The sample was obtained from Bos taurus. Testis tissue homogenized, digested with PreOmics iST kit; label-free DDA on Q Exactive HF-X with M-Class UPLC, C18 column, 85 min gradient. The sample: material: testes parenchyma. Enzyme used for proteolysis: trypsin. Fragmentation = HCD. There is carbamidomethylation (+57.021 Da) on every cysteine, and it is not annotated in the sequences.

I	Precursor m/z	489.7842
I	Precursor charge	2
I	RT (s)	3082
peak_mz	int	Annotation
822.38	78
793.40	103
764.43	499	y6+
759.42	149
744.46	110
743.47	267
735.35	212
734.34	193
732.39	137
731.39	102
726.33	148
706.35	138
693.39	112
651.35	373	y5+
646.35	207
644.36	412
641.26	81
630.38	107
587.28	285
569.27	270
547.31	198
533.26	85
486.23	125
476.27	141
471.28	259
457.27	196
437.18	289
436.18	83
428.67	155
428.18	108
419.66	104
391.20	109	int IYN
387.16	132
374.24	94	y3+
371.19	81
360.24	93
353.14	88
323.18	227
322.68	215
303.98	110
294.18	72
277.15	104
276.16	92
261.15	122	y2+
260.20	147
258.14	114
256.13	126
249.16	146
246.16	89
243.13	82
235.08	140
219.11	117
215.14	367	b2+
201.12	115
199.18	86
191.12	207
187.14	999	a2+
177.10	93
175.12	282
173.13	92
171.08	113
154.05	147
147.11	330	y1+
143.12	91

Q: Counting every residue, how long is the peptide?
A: Length: 8 residues.

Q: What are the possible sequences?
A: TLIYNLNK (prob. 98%)
Probably mixed in: DRDVTFSPASIEK, 3+, precursor 488.92. Ions: 276.16: y2+ | 387.16: b3+ | 476.27: y4+ | 486.23: b4+ | 547.31: y5+ | 587.28: b5+ | 644.36: y6+ | 731.39: y7+ | 734.34: b6+